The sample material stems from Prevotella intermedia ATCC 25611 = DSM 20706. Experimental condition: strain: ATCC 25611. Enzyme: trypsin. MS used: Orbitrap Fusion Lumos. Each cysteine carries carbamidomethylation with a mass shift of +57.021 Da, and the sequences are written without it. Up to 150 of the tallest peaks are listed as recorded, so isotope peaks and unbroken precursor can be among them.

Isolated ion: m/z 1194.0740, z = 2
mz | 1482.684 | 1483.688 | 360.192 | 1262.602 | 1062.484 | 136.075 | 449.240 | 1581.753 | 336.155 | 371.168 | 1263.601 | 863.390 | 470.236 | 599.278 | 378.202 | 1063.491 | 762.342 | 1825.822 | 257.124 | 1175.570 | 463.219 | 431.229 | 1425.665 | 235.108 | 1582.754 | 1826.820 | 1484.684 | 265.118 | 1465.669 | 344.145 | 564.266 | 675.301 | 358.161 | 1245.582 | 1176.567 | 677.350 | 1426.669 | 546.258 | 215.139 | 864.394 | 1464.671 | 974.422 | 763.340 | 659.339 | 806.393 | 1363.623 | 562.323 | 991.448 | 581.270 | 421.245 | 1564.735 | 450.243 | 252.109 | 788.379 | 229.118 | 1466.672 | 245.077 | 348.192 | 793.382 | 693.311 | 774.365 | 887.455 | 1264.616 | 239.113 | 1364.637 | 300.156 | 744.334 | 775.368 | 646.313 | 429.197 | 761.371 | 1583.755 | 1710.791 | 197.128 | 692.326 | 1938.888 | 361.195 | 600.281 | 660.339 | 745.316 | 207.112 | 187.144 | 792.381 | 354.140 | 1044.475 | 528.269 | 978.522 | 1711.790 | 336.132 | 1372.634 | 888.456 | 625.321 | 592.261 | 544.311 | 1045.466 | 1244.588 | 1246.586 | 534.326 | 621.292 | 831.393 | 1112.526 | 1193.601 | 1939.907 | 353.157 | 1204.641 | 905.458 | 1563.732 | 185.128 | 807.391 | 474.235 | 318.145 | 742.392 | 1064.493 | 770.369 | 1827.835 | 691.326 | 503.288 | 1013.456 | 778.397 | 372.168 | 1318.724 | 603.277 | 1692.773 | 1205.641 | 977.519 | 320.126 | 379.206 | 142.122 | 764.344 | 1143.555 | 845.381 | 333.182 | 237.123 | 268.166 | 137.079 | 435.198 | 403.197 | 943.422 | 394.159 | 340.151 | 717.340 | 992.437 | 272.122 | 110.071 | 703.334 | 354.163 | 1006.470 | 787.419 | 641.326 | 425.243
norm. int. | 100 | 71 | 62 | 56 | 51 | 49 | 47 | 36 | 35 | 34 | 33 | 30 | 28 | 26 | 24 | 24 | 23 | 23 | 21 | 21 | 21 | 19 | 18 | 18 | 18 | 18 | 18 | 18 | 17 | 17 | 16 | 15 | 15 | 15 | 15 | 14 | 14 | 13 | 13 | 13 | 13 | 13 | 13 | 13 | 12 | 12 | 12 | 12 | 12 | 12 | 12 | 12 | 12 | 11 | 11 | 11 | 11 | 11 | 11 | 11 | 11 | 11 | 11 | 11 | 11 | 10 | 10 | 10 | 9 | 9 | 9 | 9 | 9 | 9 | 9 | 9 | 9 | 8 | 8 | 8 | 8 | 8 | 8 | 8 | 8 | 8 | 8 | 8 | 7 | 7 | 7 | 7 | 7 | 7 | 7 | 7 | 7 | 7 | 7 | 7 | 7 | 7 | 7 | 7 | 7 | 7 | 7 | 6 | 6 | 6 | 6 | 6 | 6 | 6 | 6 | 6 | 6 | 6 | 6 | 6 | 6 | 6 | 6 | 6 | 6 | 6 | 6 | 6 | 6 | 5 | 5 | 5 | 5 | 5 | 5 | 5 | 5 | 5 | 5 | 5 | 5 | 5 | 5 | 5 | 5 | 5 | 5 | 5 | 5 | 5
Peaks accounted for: 257.124 [y2], 371.168 [y3], 470.236 [y4], 599.278 [y5], 762.342 [y6], 863.390 [y7], 991.448 [y8], 1062.484 [y9], 1175.570 [y10], 1262.602 [y11], 1425.665 [y12], 1482.684 [y13], 1581.753 [y14], 1710.791 [y15], 1825.822 [y16], 215.139 [b2], 378.202 [b3], 449.240 [b4], 562.323 [b5], 677.350 [b6], 806.393 [b7], 905.458 [b8], 239.113 [y2-H2O], 353.157 [y3-H2O], 354.140 [y3-NH3], 581.270 [y5-H2O], 744.334 [y6-H2O], 745.316 [y6-NH3], 845.381 [y7-H2O], 974.422 [y8-NH3], 1044.475 [y9-H2O], 1244.588 [y11-H2O], 1245.582 [y11-NH3], 1464.671 [y13-H2O], 1465.669 [y13-NH3], 1563.732 [y14-H2O], 1564.735 [y14-NH3], 1692.773 [y15-H2O], 197.128 [b2-H2O], 360.192 [b3-H2O], 431.229 [b4-H2O], 544.311 [b5-H2O], 659.339 [b6-H2O], 788.379 [b7-H2O], 887.455 [b8-H2O], 187.144 [a2], 421.245 [a4], 534.326 [a5], 778.397 [a7], 185.128 [int AL], 207.112 [int YA-CO], 229.118 [int LD], 235.108 [int YA], 237.123 [int TY-CO], 245.077 [int DE], 252.109 [int NH], 265.118 [int TY], 300.156 [int ALD], 318.145 [int TYA-H2O], 336.155 [int TYA], 340.151 [int LDE-H2O], 344.145 [int DEV], 348.192 [int YAL], 358.161 [int LDE], 394.159 [int TYE], 429.197 [int ALDE], 463.219 [int YALD], 110.071 [imm(H)], 136.075 [imm(Y)], 137.079 [imm(Y) 13C], 361.195 [b3-H2O 13C], 372.168 [y3 13C], 379.206 [b3 13C], 450.243 [b4 13C], 600.281 [y5 13C], 660.339 [b6-H2O 13C], 763.340 [y6 13C], 764.344 [y6 13C2], 807.391 [b7 13C], 864.394 [y7 13C], 888.456 [b8-H2O 13C], 1063.491 [y9 13C], 1064.493 [y9 13C2], 1176.567 [y10 13C], 1246.586 [y11-NH3 13C], 1263.601 [y11 13C], 1264.616 [y11 13C2], 1426.669 [y12 13C], 1466.672 [y13-NH3 13C], 1483.688 [y13 13C], 1484.684 [y13 13C2], 1582.754 [y14 13C], 1583.755 [y14 13C2], 1711.790 [y15 13C], 1826.820 [y16 13C], 1827.835 [y16 13C2]
Match: LTYALDEVGYSIAQTYEVNHT
Confidence: 0.99
Other contenders: none in contention
PTMs: none
Chemical formula: C107H159N25O37
Theoretical neutral mass: 2386.1329 Da
Explained intensity: 80%
Backbone bonds with an ion: 18 of 20
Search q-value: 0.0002